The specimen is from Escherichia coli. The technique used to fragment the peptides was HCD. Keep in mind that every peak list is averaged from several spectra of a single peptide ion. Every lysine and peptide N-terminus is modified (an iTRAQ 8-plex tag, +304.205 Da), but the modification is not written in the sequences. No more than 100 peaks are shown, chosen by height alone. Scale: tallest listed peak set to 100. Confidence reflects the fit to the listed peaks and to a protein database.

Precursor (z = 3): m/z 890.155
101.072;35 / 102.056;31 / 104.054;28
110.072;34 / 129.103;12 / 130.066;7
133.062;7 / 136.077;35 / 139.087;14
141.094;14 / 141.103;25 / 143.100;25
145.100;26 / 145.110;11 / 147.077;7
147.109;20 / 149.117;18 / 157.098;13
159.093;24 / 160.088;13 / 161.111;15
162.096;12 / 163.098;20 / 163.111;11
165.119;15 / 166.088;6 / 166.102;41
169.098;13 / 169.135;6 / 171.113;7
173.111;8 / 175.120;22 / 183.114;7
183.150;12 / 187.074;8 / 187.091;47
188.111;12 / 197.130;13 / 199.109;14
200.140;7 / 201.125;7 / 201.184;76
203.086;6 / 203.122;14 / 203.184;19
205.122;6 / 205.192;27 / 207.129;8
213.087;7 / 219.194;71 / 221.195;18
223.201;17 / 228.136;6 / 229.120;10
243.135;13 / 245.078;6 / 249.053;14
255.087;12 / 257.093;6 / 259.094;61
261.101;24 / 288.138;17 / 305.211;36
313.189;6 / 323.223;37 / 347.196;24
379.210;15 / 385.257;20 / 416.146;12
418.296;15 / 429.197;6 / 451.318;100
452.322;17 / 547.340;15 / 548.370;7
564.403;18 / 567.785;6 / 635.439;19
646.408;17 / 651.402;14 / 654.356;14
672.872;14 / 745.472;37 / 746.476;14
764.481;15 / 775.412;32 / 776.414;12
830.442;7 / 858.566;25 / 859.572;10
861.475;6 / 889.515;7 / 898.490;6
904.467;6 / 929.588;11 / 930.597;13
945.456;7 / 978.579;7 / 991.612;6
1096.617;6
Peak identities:
imm. E	102.056
imm. M	104.054
whole tag	305.211
b1	418.296
y1	451.318
y1 13C	452.322
b2	547.340
y2	564.403
y3	635.439
b3	646.408
y10-NH3²⁺	654.356
b4	745.472
y4-H2O	746.476
y4	764.481
b5	858.566
b5 13C	859.572
b6	929.588
b6 13C	930.597
y7	991.612
Possible identities:
  IEVVIANN[Deamidated]DAMAMGAVEALK: 60%
  IEVVIAN[Deamidated]NDAMAMGAVEALK: 40%
Protein match: D-galactose/methyl-galactoside binding periplasmic protein MglB (mglB, P0AEE5)
Organism: Escherichia coli